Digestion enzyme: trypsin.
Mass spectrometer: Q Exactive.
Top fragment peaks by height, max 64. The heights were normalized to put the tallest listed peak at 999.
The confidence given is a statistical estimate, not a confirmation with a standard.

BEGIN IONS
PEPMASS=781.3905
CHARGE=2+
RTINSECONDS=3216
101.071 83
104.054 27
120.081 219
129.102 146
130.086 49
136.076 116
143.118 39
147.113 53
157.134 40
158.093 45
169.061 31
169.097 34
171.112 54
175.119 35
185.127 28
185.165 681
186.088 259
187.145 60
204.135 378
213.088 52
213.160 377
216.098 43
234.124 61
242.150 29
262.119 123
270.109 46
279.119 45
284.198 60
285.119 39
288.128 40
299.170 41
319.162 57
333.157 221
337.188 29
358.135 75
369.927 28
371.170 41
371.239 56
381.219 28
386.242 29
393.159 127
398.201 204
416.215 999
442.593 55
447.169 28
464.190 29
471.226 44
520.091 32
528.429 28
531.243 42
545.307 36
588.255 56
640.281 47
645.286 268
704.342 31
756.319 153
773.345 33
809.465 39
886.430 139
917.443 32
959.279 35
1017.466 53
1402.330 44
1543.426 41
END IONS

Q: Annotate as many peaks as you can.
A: [(147.113, "y1 +K"), (204.135, "y2 +G"), (319.162, "y3 +D"), (416.215, "y4 +P"), (531.243, "y5 +D"), (645.286, "y7 +GG"), (773.345, "y8 +Q"), (886.430, "y9 +I"), (1017.466, "y10 +M"), (213.160, "b2 +VI"), (284.198, "b3 +A"), (545.307, "b5 +NF"), (129.102, "y1-H2O"), (130.086, "y1-NH3"), (398.201, "y4-H2O"), (756.319, "y8-NH3"), (381.219, "b4-NH3"), (185.165, "a2"), (157.134, "internal IA-CO"), (158.093, "internal AN-CO"), (185.127, "internal IA"), (186.088, "internal AN"), (213.088, "internal DP"), (234.124, "internal NF-CO"), (242.150, "internal IQ"), (262.119, "internal NF"), (270.109, "internal GDP"), (279.119, "internal FM"), (299.170, "internal IAN"), (333.157, "internal ANF"), (358.135, "internal QGGD"), (393.159, "internal NFM"), (101.071, "Imm-Q"), (104.054, "Imm-M"), (120.081, "Imm-F")]

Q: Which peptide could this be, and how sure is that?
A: VIANFMIQGGDPDGK
Probability correct: 99%

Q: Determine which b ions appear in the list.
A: b2, b3 and b5.

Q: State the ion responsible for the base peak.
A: Ion: y4. m/z: 416.215. Corresponds to the last 4 residues (PDGK), charge 1+.